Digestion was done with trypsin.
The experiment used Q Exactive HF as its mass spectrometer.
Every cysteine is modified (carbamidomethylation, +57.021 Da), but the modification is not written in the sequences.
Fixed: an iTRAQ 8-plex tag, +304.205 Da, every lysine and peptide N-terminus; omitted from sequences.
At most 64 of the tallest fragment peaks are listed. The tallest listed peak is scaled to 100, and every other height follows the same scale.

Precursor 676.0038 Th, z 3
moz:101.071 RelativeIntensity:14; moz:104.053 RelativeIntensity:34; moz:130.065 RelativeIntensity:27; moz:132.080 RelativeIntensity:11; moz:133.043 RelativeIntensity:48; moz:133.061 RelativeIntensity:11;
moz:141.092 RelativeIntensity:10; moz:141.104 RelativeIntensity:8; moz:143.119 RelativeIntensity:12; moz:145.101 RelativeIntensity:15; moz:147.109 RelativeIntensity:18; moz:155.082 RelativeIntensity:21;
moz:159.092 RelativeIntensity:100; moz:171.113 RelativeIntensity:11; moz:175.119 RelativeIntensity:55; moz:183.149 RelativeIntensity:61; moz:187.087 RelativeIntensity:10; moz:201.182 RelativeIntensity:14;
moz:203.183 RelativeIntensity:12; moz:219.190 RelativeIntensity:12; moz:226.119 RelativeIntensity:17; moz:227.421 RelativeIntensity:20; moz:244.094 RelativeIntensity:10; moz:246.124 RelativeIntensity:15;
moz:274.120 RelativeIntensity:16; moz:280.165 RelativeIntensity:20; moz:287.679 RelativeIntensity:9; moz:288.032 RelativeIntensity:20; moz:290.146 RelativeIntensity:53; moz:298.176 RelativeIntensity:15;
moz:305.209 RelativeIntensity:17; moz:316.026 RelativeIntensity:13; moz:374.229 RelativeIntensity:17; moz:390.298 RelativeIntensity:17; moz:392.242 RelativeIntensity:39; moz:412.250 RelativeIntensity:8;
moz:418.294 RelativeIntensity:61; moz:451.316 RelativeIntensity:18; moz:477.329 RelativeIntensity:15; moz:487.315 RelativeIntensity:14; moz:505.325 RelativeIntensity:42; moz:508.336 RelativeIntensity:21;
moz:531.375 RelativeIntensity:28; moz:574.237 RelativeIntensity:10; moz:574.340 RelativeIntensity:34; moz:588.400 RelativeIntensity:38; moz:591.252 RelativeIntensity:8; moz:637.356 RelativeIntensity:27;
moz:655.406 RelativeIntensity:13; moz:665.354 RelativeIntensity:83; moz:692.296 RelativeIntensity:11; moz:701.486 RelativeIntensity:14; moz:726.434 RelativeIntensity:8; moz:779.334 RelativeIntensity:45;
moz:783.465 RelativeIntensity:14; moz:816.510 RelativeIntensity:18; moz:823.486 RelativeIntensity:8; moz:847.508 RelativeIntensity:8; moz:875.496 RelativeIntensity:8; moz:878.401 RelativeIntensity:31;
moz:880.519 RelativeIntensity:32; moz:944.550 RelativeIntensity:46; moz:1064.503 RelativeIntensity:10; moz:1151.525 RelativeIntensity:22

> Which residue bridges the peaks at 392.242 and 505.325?
The step is 113.083; leucine or isoleucine (L/I) has residue mass 113.084 and matches it.

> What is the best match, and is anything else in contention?
SLCPISWVSTWDDR
Confidence in the match: confident, 99%
Alternative assignments: nothing close

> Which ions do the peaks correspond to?
immonium W at 159.09 | b3 at 665.35 | y1 at 175.12 | y2 at 290.15 | immonium C(cam) at 133.04 | y6 at 779.33 | b2 at 505.33 | b1 at 392.24 | y7 at 878.40 | a3 at 637.36 | y9 at 1151.53 | internal PIS-H2O at 280.17 | a2 at 477.33 | internal PIS at 298.18 | b2-H2O at 487.32 | y5 at 692.30 | y4-NH3 at 574.24 | y4 at 591.25 | b5 at 875.50

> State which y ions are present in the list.
y1, y2, y4, y5, y6, y7 and y9.

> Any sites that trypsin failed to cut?
Missed cleavages: none.

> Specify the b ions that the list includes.
b1, b2, b3 and b5.

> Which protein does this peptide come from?
Cytochrome c oxidase subunit (A0A8C2R7X0), residues 63 to 76; the same sequence is also encoded elsewhere (other genes: 1).